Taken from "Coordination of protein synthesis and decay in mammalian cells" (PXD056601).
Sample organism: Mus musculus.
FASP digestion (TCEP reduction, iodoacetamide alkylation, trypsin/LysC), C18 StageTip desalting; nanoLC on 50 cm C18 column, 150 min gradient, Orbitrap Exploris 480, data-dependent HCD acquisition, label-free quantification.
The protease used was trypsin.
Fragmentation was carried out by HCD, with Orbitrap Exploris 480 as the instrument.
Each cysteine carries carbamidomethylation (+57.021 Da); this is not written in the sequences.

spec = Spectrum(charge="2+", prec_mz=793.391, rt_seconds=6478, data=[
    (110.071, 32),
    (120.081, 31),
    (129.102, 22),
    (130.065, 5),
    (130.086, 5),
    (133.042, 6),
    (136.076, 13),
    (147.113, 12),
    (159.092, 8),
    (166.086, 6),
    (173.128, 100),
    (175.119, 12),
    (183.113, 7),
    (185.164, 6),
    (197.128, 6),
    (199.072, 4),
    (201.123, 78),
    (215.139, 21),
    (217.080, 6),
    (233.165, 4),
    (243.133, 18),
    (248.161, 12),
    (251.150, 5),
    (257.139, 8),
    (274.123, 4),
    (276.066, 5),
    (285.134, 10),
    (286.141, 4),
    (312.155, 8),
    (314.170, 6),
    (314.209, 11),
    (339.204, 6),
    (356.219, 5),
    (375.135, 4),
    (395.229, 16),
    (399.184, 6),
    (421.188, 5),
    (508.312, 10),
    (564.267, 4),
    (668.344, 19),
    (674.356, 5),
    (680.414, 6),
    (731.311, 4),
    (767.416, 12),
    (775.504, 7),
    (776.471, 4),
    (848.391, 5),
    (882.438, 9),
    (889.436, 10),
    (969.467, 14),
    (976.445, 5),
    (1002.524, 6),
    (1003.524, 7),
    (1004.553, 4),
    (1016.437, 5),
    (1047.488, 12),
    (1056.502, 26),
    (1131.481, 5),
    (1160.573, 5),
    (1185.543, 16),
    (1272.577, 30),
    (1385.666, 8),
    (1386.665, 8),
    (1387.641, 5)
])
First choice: SILSESSDVCLFTK 99%
Modifications: only the fixed ones
Formula: C68H112N16O25S
Matched intensity: 62%
Backbone bonds with an ion: 12 of 13
Protein match: Ribosomal L1 domain-containing protein 1 (Rsl1d1, Q8BVY0)
Neutral mass: 1584.767 Da
Cleavage: one end was not made by the enzyme
Peak identities:
y1 147.11
y2 248.16
y3 395.23
y4 508.31
y5 668.34
y6 767.42
y7 882.44
y8 969.47
y9 1056.50
y10 1185.54
y11 1272.58
y12 1385.67
b2 201.12
b3 314.21
y1-H2O 129.10
y1-NH3 130.09
b2-H2O 183.11
a2 173.13
internal-SE-H2O 199.07
internal-SE 217.08
internal-CL 274.12
internal-DVC 375.14
internal-CLF 421.19
imm(F) 120.08
imm(C(cam)) 133.04
y12 iso1 1386.67